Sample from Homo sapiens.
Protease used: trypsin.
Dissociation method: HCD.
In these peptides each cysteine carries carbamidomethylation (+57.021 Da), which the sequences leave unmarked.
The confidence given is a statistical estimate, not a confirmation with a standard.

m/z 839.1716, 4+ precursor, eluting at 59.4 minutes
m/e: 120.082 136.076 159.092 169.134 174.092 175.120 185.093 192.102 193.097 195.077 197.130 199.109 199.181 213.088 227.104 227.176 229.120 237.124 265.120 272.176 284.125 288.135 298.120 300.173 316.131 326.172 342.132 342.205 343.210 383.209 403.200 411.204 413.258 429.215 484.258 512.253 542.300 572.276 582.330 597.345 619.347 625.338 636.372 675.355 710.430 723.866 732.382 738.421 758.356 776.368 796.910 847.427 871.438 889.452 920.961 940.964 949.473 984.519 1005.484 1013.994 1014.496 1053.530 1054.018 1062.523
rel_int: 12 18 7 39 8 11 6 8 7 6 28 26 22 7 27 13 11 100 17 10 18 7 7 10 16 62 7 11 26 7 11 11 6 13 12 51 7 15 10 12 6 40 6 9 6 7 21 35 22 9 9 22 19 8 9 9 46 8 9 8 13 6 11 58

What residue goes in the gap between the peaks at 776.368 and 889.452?
It works out to 113.084, which fits leucine or isoleucine (L/I) (residue mass 113.084).

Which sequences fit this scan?
TYPVEWIIIDPEGFTENGEWEIVHRPAR - 0.99

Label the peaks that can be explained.
175.12 = y1, 343.21 = y3, 636.37 = y5, 582.33 = y9^2, 675.36 = y11^2, 732.38 = y12^2, 796.91 = y13^2, 847.43 = y14^2, 920.96 = y15^2, 949.47 = y16^2, 1013.99 = y17^2, 1062.52 = y18^2, 265.12 = b2, 776.37 = b6, 889.45 = b7, 619.35 = y5-NH3, 723.87 = y12-NH3^2, 940.96 = y16-NH3^2, 1005.48 = y17-NH3^2, 572.28 = b5-H2O, 758.36 = b6-H2O, 871.44 = b7-H2O, 984.52 = b8-H2O, 237.12 = a2, 169.13 = internal PV-CO, 185.09 = internal DP-CO, 197.13 = internal PV, 199.11 = internal PE-CO, 199.18 = internal II-CO, 213.09 = internal DP, 227.10 = internal PE, 227.18 = internal II, 229.12 = internal VE, 272.18 = internal WI-CO, 284.13 = internal PEG, 288.14 = internal EW-CO, 298.12 = internal EW-H2O, 300.17 = internal WI, 316.13 = internal EW, 326.17 = internal PVE, 342.13 = internal DPE, 342.21 = internal IID, 411.20 = internal EWI-H2O, 413.26 = internal WII, 429.22 = internal EWI, 512.25 = internal PVEW, 542.30 = internal EWII, 625.34 = internal PVEWI, 738.42 = internal PVEWII, 120.08 = F immonium, 136.08 = Y immonium, 159.09 = W immonium, 1014.50 = y17^2 iso1

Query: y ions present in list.
y1, y3, y5, y9, y11, y12, y13, y14, y15, y16, y17 and y18.

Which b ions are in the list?
b2, b6 and b7.

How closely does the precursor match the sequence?
Using the theoretical m/z of 839.1702, one obtains an error of +1.7 ppm.

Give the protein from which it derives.
Acetylcholine receptor subunit delta (CHRND, Q07001), residues 192 to 219.